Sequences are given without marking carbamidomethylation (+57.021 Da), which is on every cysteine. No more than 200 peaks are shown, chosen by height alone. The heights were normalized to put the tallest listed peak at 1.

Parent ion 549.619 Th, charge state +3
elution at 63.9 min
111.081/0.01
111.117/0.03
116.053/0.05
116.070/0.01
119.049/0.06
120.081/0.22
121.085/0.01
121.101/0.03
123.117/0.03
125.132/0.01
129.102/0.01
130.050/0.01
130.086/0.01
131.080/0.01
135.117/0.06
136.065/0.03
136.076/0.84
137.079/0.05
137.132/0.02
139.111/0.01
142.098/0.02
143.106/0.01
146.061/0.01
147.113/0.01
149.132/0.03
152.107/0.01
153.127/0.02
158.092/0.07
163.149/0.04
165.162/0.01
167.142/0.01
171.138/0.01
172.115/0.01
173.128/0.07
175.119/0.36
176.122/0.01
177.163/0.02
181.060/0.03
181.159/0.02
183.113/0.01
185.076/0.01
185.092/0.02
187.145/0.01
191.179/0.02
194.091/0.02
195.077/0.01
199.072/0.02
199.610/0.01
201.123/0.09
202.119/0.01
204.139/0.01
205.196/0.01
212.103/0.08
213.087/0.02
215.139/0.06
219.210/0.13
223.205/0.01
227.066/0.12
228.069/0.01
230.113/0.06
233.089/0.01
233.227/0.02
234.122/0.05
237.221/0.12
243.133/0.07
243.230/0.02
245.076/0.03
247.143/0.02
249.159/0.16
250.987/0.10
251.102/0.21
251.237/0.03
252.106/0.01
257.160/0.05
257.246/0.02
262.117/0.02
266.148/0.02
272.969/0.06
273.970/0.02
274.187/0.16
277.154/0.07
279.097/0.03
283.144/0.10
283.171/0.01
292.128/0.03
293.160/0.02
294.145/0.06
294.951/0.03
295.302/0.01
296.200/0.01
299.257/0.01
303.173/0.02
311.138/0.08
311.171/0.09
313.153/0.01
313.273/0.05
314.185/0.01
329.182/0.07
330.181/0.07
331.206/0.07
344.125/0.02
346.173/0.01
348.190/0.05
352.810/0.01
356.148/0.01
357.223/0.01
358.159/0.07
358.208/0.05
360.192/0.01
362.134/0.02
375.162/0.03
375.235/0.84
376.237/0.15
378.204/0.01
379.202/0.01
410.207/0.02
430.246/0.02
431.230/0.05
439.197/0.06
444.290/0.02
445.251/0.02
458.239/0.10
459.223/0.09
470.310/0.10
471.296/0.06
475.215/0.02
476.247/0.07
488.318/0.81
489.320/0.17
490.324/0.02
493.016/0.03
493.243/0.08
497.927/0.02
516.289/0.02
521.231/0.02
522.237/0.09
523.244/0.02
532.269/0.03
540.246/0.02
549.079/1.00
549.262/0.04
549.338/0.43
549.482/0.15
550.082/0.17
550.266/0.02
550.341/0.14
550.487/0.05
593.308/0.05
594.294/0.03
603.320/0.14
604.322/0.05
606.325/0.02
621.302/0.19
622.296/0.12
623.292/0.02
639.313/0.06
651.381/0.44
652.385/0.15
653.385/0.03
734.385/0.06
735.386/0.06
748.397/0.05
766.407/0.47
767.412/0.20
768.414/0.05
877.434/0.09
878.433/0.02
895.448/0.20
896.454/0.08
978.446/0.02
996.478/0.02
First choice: QTVFYLEDYLTVR (secure)
Elemental formula: C77H115N17O23
Theoretical neutral mass: 1645.8352 Da
Taxon: Homo sapiens
Precursor neutral mass: 1645.835 Da
Order taken from the database: Q1-T2
Annotated peaks:
ion	m/z
immonium F	120.081
immonium F M+1	121.085
immonium Y	136.076
immonium Y M+1	137.079
y1-NH3	158.092
int(TV-CO)	173.128
y1	175.119
y1 M+1	176.122
int(TV-H2O)	183.113
int(LT-CO)	187.145
int(TV)	201.123
a2	202.119
b2-H2O	212.103
b2-NH3	213.087
int(LT)	215.139
int(ED-H2O)	227.066
int(ED-H2O) M+1	228.069
b2	230.113
int(LE)	243.133
int(ED)	245.076
int(VF)	247.143
int(YL-CO)	249.159
int(DY-CO)	251.102
int(DY-CO) M+1	252.106
y2-NH3	257.160
y2	274.187
int(YL)	277.154
int(DY)	279.097
int(FY-CO)	283.144
int(FY)	311.138
b3-H2O	311.171
b3	329.182
int(TVF-H2O)	330.181
int(TVF)	348.190
y3-H2O	357.223
int(LED)	358.159
y3-NH3	358.208
int(YLT-H2O)	360.192
y3	375.235
y3 M+1	376.237
int(YLT)	378.204
int(VFY)	410.207
b4-H2O	458.239
b4-NH3	459.223
y4-H2O	470.310
y4-NH3	471.296
b4	476.247
y4	488.318
y4 M+1	489.320
y4 M+2	490.324
b5-H2O	621.302
b5	639.313
y5	651.381
y5 M+1	652.385
y5 M+2	653.385
b6-H2O	734.385
y6-H2O	748.397
y6	766.407
y6 M+1	767.412
y6 M+2	768.414
y7-H2O	877.434
y7-H2O M+1	878.433
y7	895.448
y7 M+1	896.454
b8-H2O	978.446

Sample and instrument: This one is from Homo sapiens. The protease here was trypsin. For these spectra the fragmentation method was HCD.